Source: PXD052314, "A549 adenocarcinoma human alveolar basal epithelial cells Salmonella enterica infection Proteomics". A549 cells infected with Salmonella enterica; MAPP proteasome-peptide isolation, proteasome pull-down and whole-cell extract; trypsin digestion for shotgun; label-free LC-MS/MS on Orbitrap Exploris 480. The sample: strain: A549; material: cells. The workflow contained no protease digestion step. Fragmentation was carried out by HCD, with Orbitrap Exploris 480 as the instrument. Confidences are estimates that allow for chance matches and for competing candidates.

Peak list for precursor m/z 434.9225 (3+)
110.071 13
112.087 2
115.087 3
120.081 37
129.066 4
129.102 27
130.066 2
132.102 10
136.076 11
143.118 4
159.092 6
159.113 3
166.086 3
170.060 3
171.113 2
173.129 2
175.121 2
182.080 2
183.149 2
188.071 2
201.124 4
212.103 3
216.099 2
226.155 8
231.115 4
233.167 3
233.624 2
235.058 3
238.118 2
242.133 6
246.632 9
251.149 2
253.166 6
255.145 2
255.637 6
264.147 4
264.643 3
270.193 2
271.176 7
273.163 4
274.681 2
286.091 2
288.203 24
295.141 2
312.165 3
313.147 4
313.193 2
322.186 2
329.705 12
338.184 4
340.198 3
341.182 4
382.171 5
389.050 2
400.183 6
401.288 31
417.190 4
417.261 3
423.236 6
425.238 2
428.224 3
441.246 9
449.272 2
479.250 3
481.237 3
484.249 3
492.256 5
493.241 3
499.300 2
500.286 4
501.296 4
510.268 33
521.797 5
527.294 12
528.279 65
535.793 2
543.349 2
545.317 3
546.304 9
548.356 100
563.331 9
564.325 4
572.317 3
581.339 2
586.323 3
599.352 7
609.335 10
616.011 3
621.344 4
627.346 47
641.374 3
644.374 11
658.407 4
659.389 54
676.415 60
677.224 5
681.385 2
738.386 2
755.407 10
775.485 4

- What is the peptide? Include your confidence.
  KPNTSVQFLRL (almost certain)

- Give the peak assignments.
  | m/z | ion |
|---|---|
| 112.09 | Imm-R-NH3 |
| 120.08 | Imm-F |
| 132.10 | y1 |
| 212.10 | internal PN |
| 216.10 | internal NT |
| 226.16 | b2 |
| 255.64 | b5-H2O++ |
| 264.64 | b5++ |
| 270.19 | y2-H2O |
| 271.18 | y2-NH3 |
| 274.68 | y4++ |
| 288.20 | y2 |
| 322.19 | b3-H2O |
| 340.20 | b3 |
| 400.18 | internal PNTS |
| 401.29 | y3 |
| 417.26 | internal FLR |
| 423.24 | b4-H2O |
| 441.25 | b4 |
| 500.29 | a5 |
| 510.27 | b5-H2O |
| 528.28 | b5 |
| 545.32 | internal QFLR |
| 548.36 | y4 |
| 599.35 | a6 |
| 609.34 | b6-H2O |
| 627.35 | b6 |
| 659.39 | y5-NH3 |
| 676.42 | y5 |
| 755.41 | b7 |
| 775.49 | y6 |

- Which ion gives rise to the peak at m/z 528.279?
  The ion b5 gives the peak at m/z 528.279; it corresponds to the first 5 residues (KPNTS), charge 1+.

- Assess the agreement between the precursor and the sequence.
  By calculation the m/z is 434.9225, which means an error of +0.1 ppm.

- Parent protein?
  Fatty acid synthase (FASN, P49327, Homo sapiens), residues 193 to 203.

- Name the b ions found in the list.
  b2, b3, b4, b5, b6 and b7.